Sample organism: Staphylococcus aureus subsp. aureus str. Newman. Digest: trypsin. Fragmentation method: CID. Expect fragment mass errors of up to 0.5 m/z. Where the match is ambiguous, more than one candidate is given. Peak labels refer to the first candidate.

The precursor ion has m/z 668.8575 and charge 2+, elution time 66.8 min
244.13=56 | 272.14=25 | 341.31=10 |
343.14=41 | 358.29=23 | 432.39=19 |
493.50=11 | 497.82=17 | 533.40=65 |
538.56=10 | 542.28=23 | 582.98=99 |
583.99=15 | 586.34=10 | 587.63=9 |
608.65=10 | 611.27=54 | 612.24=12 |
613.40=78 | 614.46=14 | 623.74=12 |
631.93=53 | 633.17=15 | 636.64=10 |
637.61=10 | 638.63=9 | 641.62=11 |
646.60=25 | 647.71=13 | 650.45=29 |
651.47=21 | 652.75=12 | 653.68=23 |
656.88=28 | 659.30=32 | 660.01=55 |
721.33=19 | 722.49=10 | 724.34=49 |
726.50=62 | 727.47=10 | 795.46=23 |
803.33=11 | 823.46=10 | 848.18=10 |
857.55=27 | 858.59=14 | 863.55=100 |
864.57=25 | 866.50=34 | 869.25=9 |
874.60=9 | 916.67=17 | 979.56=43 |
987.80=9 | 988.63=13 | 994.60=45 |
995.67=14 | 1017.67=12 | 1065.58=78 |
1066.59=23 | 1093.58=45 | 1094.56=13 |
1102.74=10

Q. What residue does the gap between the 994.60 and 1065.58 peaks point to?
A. The spacing comes out at 70.98. That corresponds to alanine (A), residue mass 71.04.

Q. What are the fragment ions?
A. 358.29 [y3 +NPK] | 542.28 [y5 +AI] | 613.40 [y6 +A] | 726.50 [y7 +I] | 863.55 [y8 +H] | 432.39 [y8^2] | 994.60 [y9 +M] | 497.82 [y9^2] | 1065.58 [y10 +A] | 533.40 [y10^2] | 582.98 [y11^2 +V] | 272.14 [b2 +[Carbamidomethyl]-DV] | 343.14 [b3 +A] | 611.27 [b5 +MH] | 724.34 [b6 +I] | 795.46 [b7 +A] | 866.50 [b8 +A] | 979.56 [b9 +I] | 1093.58 [b10 +N] | 244.13 [a2 or y2] | 660.01 [prec-H2O^2] | 612.24 [b5 13C] | 614.46 [y6 13C] | 727.47 [y7 13C] | 864.57 [y8 13C] | 995.67 [y9 13C] | 1066.59 [y10 13C] | 1094.56 [b10 13C]

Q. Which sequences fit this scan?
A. [Carbamidomethyl]-DVAMHIAAINPK
How sure: 85%
Alternative assignments: something unlisted - 15%

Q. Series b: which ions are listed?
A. b2, b3, b5, b6, b7, b8, b9 and b10.

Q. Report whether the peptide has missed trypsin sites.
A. None present.

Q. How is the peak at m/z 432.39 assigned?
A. Peak m/z 432.39 -> y8^2: the last 8 residues (HIAAINPK), charge 2+.